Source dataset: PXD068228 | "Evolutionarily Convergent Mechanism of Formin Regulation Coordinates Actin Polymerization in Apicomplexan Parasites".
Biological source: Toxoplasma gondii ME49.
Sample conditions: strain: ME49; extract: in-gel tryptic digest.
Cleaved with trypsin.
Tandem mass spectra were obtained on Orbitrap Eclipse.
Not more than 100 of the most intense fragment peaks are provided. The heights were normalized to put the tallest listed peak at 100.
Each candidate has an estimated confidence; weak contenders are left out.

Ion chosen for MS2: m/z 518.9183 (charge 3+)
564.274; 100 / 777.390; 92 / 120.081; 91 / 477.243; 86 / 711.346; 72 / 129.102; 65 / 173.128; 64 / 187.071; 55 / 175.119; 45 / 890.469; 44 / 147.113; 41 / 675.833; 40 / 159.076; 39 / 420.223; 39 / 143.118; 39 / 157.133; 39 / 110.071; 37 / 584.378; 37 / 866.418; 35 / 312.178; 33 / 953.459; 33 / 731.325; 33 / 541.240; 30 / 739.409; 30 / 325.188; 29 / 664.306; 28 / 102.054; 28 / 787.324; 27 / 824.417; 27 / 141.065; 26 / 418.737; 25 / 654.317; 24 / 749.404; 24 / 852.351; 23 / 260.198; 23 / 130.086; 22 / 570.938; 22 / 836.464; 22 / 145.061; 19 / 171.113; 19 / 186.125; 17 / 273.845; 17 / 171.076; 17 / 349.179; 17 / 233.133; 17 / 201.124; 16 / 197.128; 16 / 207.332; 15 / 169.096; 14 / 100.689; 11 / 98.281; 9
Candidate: GEETGKEIFSGASSR
Conf.: secure, 99%
Mods: none; Formula: C64H103N19O26; Calculated monoisotopic mass: 1553.7322 Da; Error: +0.6 ppm; Bond coverage: 9 of 14; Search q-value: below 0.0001; Protein's organism: Toxoplasma gondii; Measured neutral mass: 1553.733 Da
Explained peaks: y1 at 175.12; y3 at 349.18; y4 at 420.22; y5 at 477.24; y6 at 564.27; y7 at 711.35; y8 at 824.42; y9 at 953.46; b2 at 187.07; b7 at 731.33; y13-H2O^2+ at 675.83; a2 at 159.08; imm(E) at 102.05; imm(F) at 120.08